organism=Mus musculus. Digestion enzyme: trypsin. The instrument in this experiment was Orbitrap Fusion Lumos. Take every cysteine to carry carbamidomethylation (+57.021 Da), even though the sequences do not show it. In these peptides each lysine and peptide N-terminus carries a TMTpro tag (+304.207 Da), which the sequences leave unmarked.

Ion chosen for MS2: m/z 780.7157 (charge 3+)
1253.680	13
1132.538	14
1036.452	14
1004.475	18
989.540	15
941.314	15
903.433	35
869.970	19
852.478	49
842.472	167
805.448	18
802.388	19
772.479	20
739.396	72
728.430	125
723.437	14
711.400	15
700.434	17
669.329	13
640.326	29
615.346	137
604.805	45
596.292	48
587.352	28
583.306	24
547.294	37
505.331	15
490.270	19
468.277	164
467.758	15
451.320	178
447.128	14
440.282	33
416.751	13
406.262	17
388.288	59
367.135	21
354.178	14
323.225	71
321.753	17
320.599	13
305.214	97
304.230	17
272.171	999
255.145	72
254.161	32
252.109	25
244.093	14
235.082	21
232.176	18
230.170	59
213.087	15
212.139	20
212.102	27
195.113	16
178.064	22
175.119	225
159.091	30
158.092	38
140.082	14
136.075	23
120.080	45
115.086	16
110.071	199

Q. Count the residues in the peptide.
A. It has 16 residues.

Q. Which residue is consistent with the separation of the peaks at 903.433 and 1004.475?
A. The difference is 101.042, which corresponds to threonine (T), residue mass 101.048.

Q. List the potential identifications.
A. YFLNHNDQTTTWQDPR 0.99

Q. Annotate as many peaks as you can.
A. 272.171 [y2]; 175.119 [y1]; 110.071 [immonium H]; 842.472 [b4]; 468.277 [b1]; 615.346 [b2]; 728.430 [b3]; 305.214 [intact tag]; 255.145 [y2-NH3]; 596.292 [b7-NH3^2]; 120.080 [immonium F]; 604.805 [b7^2]; 158.092 [y1-NH3]; 547.294 [b6^2]; 903.433 [y7]; 440.282 [a1]; 254.161 [y2-H2O]; 159.091 [immonium W]; 587.352 [a2]; 252.109 [internal NH]; 136.075 [immonium Y]; 367.135 [internal HND]; 802.388 [y6]; 490.270 [b5^2]; 1004.475 [y8]; 700.434 [a3]; 213.087 [internal DP]; 1132.538 [y9]; 244.093 [internal DQ]

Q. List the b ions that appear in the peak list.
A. b1, b2, b3, b4, b5, b6 and b7.

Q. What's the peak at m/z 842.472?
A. The peak at m/z 842.472 is b4: the first 4 residues (YFLN), charge 1+.

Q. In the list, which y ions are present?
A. y1, y2, y6, y7, y8 and y9.

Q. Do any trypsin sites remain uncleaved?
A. No site was missed.